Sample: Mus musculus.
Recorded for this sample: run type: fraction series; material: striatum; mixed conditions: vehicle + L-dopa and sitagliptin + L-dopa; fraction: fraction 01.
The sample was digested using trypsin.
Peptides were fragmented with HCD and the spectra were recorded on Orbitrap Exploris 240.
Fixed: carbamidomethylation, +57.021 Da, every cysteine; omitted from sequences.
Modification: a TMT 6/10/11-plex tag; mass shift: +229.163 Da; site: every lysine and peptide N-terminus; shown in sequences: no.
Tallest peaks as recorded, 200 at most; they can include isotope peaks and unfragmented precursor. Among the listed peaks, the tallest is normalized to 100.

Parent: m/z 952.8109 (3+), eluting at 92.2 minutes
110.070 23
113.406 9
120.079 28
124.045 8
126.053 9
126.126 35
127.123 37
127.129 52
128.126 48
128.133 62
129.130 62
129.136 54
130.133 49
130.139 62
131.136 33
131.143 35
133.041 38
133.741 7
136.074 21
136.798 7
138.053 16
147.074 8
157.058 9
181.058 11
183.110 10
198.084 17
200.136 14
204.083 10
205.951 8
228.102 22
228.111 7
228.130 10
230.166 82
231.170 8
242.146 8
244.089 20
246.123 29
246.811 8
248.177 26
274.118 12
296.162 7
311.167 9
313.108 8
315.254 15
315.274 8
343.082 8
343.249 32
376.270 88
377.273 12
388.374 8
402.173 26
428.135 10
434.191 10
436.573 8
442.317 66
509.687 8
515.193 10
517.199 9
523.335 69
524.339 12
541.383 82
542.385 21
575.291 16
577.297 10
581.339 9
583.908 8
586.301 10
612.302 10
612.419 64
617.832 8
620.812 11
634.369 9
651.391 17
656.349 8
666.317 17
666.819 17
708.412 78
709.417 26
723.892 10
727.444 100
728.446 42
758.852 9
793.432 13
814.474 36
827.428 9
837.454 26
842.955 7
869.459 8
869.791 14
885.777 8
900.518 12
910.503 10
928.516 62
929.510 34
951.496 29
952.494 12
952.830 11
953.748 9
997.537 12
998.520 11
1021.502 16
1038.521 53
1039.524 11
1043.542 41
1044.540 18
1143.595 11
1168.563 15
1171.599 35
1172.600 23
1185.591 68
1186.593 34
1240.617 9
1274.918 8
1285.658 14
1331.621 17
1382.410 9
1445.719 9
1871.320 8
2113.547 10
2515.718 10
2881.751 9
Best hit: IVVADSNN[Deamidated]QCIQVFSNEGQFK (very strong)
PTMs: deamidation on N8; Formula: C119[13C]8H200N30[15N]2O40S; Matched intensity: 73%; Cleavages seen: 17 of 20; Neutral mass: 2855.411 Da; Stretches of unproven order: I11-V13, S15-N16
Marked peaks:
imm F	120.079
tag reporter	126.126
tag reporter	127.123
tag reporter	127.129
tag reporter	128.126
tag reporter	128.133
tag reporter	129.130
tag reporter	129.136
tag reporter	130.133
tag reporter	130.139
tag reporter	131.136
tag reporter	131.143
imm C(cam)	133.041
QV-CO internal	200.136
QV internal	228.130
tag ion	230.166
tag ion isotope	231.170
IQ internal	242.146
N[Deamidated]Q internal	244.089
CI-CO internal	246.123
CI internal	274.118
a_1	315.254
b_1	343.249
y_1	376.270
y_1 isotope	377.273
QCI internal	402.173
b_2	442.317
N[Deamidated]QCI internal	517.199
y_2	523.335
y_2 isotope	524.339
b_3	541.383
b_3 isotope	542.385
b_4	612.419
y_3-NH3	634.369
y_3	651.391
y_4	708.412
y_4 isotope	709.417
b_5	727.444
b_5 isotope	728.446
b_6	814.474
y_5	837.454
a_7	900.518
b_7-H2O	910.503
b_7	928.516
y_7-NH3	1021.502
y_7	1038.521
y_7 isotope	1039.524
b_8	1043.542
b_8 isotope	1044.540
y_8-NH3	1168.563
b_9	1171.599
b_9 isotope	1172.600
y_8	1185.591
y_8 isotope	1186.593
b_10	1331.621